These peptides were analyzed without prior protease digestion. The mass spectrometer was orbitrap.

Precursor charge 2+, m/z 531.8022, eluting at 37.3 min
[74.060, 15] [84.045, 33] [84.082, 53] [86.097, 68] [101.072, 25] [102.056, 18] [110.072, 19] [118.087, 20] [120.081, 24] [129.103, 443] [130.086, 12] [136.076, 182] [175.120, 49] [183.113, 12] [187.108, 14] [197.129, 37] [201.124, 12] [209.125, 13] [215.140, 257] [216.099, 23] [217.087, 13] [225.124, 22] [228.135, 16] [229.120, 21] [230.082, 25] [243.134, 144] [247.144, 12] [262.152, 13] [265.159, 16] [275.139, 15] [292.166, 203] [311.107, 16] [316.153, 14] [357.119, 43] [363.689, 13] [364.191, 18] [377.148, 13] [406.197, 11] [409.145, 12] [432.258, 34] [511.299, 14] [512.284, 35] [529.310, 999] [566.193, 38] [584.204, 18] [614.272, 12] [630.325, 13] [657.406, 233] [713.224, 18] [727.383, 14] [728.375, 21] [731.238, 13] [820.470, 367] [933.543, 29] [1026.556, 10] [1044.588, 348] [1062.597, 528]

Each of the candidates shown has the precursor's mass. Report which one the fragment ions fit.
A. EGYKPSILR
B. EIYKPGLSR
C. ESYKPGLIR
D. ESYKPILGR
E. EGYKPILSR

Chosen: B (EIYKPGLSR). Per candidate, the matched b and y ions number 2 for A, 9 for B, 2 for C, 2 for D and 3 for E.

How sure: very strong
Peak labels: E-H2O immonium (84.045), K-NH3 immonium (84.082), L/I immonium (86.097), a1+ (102.056), Y immonium (136.076), y1+ (175.120), LS-H2O internal (183.113), LS internal (201.124), a2+ (215.140), b2-H2O+ (225.124), b2+ (243.134), y2+ (262.152), y5++ (265.159), YK internal (292.166), b3+ (406.197), y4+ (432.258), y5-H2O+ (511.299), y5-NH3+ (512.284), y5+ (529.310), y6+ (657.406), y7+ (820.470), precursor+ (1062.597)